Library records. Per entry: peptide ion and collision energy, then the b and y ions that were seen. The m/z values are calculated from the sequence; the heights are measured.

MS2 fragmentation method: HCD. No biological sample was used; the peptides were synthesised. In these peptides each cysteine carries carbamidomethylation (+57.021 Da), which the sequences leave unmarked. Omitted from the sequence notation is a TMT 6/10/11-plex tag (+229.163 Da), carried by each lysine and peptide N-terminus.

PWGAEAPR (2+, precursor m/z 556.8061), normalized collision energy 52
BEGIN PEAKS
    {175.119, 100} y(1)
    {272.172, 51} y(2)
    {343.209, 47} y(3)
    {472.251, 5} y(4)
    {513.302, 18} b(2)
    {543.289, 3} y(5)
    {570.324, 77} b(3)
    {600.310, 9} y(6)
    {641.361, 40} b(4)
    {770.403, 19} b(5)
    {786.389, 5} y(7)
END PEAKS

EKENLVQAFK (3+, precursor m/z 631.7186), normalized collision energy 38
BEGIN PEAKS
    {262.176, 4} y(2)^2
    {358.739, 5} b(2)^2
    {359.213, 8} b(1)
    {376.276, 42} y(1)
    {423.260, 20} b(3)^2
    {480.282, 100} b(4)^2
    {523.344, 62} y(2)
    {536.824, 75} b(5)^2
    {586.358, 40} b(6)^2
    {594.381, 36} y(3)
    {650.387, 26} b(7)^2
    {685.906, 9} b(8)^2
    {716.471, 1} b(2)
    {722.440, 27} y(4)
    {759.440, 2} b(9)^2
    {767.971, 3} y(9)^2
    {821.508, 10} y(5)
    {845.513, 1} b(3)
    {934.592, 2} y(6)
    {959.556, 5} b(4)
    {1048.635, 2} y(7)
    {1072.640, 4} b(5)
    {1171.709, 2} b(6)
END PEAKS

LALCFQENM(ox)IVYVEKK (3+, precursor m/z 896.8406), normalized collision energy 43
BEGIN PEAKS
    {343.254, 71} b(1)
    {367.270, 11} y(2)^2
    {376.276, 100} y(1)
    {414.291, 87} b(2)
    {431.792, 4} y(3)^2
    {481.326, 10} y(4)^2
    {527.375, 71} b(3)
    {562.858, 11} y(5)^2
    {612.392, 6} y(6)^2
    {668.934, 2} y(7)^2
    {687.406, 83} b(4)
    {733.534, 19} y(2)
    {834.474, 28} b(5)
    {862.576, 19} y(3)
    {961.645, 16} y(4)
    {962.533, 19} b(6)
    {1091.576, 12} b(7)
    {1124.708, 17} y(5)
    {1205.619, 9} b(8)
    {1223.776, 10} y(6)
    {1336.860, 3} y(7)
END PEAKS

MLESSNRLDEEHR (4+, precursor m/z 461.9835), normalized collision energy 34
BEGIN PEAKS
    {156.593, 7} y(2)^2
    {175.119, 37} y(1)
    {221.114, 3} y(3)^2
    {285.635, 2} y(4)^2
    {312.178, 43} y(2)
    {343.149, 1} y(5)^2
    {361.211, 87} b(1)
    {385.855, 3} y(9)^3
    {414.866, 5} y(10)^3
    {441.220, 12} y(3)
    {474.295, 91} b(2)
    {477.741, 3} y(7)^2
    {524.276, 3} b(7)^2
    {534.763, 23} y(8)^2
    {570.263, 19} y(4)
    {578.279, 47} y(9)^2
    {580.818, 2} b(8)^2
    {603.337, 30} b(3)
    {621.795, 100} y(10)^2
    {638.332, 19} b(9)^2
    {685.290, 5} y(5)
    {686.316, 23} y(11)^2
    {690.369, 4} b(4)
    {702.853, 5} b(10)^2
    {742.858, 3} y(12)^2
    {767.374, 3} b(11)^2
    {798.374, 5} y(6)
END PEAKS

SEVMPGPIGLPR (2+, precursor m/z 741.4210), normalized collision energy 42
BEGIN PEAKS
    {175.119, 31} y(1)
    {272.172, 33} y(2)
    {317.202, 28} b(1)
    {385.256, 4} y(3)
    {442.277, 11} y(4)
    {446.245, 100} b(2)
    {545.313, 77} b(3)
    {652.414, 7} y(6)
    {676.354, 70} b(4)
    {709.436, 7} y(7)
    {773.406, 3} b(5)
    {806.488, 43} y(8)
    {830.428, 49} b(6)
    {937.529, 16} y(9)
    {1036.597, 16} y(10)
    {1040.565, 4} b(8)
    {1097.586, 7} b(9)
    {1165.640, 7} y(11)
    {1210.670, 1} b(10)
END PEAKS

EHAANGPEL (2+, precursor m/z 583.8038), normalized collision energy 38
BEGIN PEAKS
    {132.102, 6} y(1)
    {261.145, 4} y(2)
    {319.677, 29} b(4)^2
    {358.197, 42} y(3)
    {359.213, 36} b(1)
    {376.698, 28} b(5)^2
    {405.209, 100} b(6)^2
    {415.219, 9} y(4)
    {453.735, 36} b(7)^2
    {496.272, 89} b(2)
    {518.256, 11} b(8)^2
    {567.309, 78} b(3)
    {638.346, 54} b(4)
    {752.389, 58} b(5)
    {809.410, 58} b(6)
    {1035.506, 2} b(8)
END PEAKS